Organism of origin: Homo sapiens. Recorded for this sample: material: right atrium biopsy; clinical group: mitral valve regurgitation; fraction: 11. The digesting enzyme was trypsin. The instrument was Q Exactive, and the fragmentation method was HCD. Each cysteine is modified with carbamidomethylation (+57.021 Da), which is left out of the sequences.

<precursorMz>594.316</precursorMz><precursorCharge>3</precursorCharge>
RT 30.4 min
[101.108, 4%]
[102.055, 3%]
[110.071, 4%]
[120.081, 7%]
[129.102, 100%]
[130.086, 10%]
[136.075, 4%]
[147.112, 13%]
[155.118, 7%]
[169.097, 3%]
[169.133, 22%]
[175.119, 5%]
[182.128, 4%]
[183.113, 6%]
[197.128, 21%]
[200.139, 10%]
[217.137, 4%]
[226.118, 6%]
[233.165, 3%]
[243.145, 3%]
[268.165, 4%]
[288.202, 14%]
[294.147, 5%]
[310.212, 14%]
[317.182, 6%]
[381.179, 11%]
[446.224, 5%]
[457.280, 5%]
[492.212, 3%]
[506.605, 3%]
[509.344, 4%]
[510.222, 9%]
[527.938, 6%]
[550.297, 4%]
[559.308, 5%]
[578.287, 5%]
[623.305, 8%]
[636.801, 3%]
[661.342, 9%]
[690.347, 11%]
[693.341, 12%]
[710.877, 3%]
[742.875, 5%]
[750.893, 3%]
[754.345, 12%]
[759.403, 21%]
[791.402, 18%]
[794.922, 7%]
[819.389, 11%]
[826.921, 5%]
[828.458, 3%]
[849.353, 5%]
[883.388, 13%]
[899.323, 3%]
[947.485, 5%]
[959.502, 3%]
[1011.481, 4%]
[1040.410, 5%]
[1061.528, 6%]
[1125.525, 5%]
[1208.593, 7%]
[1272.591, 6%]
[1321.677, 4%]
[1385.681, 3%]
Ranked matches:
1) KAPVLFNKEMIESM[+15.9949]K 0.99
Mods: oxidation on M14; Formula: C79H133N19O23S2; Intensity explained: 76%; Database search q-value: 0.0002; Order taken from the database: none
Peak annotations:
* 129.102 = y1-18
* 759.403 = y13-64^2
* 791.402 = y13^2
* 310.212 = internal PVL
* 147.112 = y1
* 883.388 = y7
* 754.345 = y6
* 693.341 = y11^2
* 381.179 = y3
* 690.347 = y6-64
* 819.389 = y7-64
* 200.139 = b2
* 130.086 = y1-17
* 510.222 = y4
* 661.342 = y11-64^2
* 623.305 = y5
* 794.922 = y14-64^2
* 1208.593 = y10-64
* 120.081 = F immonium
* 183.113 = b2-17
* 317.182 = y3-64
* 1272.591 = y10
* 1061.528 = y9-64
* 527.938 = y13^3
* 826.921 = y14^2
* 446.224 = y4-64
* 559.308 = y5-64
* 742.875 = y12^2
* 294.147 = y2
* 1125.525 = y9
* 457.280 = internal PVLF
* 947.485 = y8-64
* 268.165 = internal APV
* 1011.481 = y8
* 509.344 = b5
* 182.128 = b2-18
* 1321.677 = y11-64
* 101.108 = a1
* 1385.681 = y11
* 636.801 = y10^2
* 710.877 = y12-64^2
* 492.212 = y4-18
* 102.055 = E immonium